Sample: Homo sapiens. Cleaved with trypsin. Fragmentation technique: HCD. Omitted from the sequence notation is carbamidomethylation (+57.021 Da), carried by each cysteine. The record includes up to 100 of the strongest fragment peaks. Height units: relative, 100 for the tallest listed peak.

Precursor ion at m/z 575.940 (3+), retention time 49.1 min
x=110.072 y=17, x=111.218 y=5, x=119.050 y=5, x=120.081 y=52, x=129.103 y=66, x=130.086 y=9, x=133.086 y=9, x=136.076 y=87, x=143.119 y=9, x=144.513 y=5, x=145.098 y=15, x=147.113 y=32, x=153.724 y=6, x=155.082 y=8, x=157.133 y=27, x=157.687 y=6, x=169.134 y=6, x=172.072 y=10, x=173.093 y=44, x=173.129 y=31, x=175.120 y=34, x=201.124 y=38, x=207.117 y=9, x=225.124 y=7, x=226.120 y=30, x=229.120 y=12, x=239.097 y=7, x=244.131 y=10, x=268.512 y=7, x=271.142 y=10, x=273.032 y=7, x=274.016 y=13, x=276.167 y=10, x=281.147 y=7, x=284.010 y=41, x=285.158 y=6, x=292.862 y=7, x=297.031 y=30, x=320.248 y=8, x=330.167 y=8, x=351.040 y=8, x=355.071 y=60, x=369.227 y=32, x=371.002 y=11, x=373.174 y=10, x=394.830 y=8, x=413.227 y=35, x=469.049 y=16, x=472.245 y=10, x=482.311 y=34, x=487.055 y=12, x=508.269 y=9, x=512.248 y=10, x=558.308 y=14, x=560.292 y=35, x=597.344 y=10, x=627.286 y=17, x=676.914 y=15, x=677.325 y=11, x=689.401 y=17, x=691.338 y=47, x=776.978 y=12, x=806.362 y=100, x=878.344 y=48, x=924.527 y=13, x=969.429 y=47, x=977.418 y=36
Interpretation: DKEVGNLYDMFHTR as its M+1 isotope
Confidence in the match: 0.50
Lower-ranked matches: DKEVGN[Deamidated]LYDMFHTR (0.35)
Deamidation and a 13C precursor both add about 1 Da.
Organism: Homo sapiens
Labelled peaks under the best match:
ion	m/z
Imm-H	110.072
Imm-F	120.081
Imm-Y	136.076
y(1)	175.120
y(3)++	207.117
b(2)-H2O	226.120
b(2)	244.131
internal VGN	271.142
y(2)	276.167
internal GNL	285.158
b(3)	373.174
y(3)	413.227
b(4)	472.245
y(4)	560.292
y(10)++	627.286
y(5)	691.338
y(6)	806.362
y(7)	969.429